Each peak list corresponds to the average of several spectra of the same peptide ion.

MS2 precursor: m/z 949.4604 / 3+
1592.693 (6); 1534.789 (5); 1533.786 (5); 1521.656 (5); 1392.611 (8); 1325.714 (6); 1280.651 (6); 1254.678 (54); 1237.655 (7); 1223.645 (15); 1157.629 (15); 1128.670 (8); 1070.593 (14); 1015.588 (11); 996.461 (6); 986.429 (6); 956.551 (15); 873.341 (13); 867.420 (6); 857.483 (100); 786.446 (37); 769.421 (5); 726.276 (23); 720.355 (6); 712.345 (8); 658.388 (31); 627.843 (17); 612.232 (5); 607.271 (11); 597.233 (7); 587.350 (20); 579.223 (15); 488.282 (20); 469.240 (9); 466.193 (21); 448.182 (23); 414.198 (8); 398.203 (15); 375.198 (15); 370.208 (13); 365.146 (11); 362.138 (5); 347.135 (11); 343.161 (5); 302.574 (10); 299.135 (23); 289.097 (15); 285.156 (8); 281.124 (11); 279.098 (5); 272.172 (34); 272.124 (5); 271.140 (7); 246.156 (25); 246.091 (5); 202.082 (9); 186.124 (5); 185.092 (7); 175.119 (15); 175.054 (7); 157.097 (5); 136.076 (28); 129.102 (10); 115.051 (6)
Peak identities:
175.119 → y(1)
246.156 → y(2)
375.198 → y(3)
488.282 → y(4)
587.350 → y(5)
658.388 → y(6)
786.446 → y(7)
857.483 → y(8)
956.551 → y(9)
1070.593 → y(10)
1157.629 → y(11)
1254.678 → y(12)
627.843 → y(12)++
1325.714 → y(13)
115.051 → b(1)
202.082 → b(2)
365.146 → b(3)
466.193 → b(4)
597.233 → b(5)
726.276 → b(6)
873.341 → b(7)
986.429 → b(8)
1392.611 → b(11)
1521.656 → b(12)
1592.693 → b(13)
769.421 → y(7)-NH3
1237.655 → y(12)-NH3
347.135 → b(3)-H2O
448.182 → b(4)-H2O
579.223 → b(5)-H2O
157.097 → int PS-CO
185.092 → int PS
271.140 → int AQA
279.098 → int YD
281.124 → int PSN-H2O
285.156 → int NVA
299.135 → int PSN
362.138 → int TME
370.208 → int VAQA
398.203 → int PSNV
469.240 → int PSNVA
136.076 → Imm-Y
Suggested sequence: [Carbamyl]-ASYTMEFLKYDEAPSNVAQAVIEAR
Est. probability: 0.99
PTMs: carbamylation on the N-terminus
Share of listed intensity explained: 78%
Bonds covered: 22 of 24
Taxon: Escherichia coli

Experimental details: The sample material stems from Escherichia coli. Acquired with HCD fragmentation.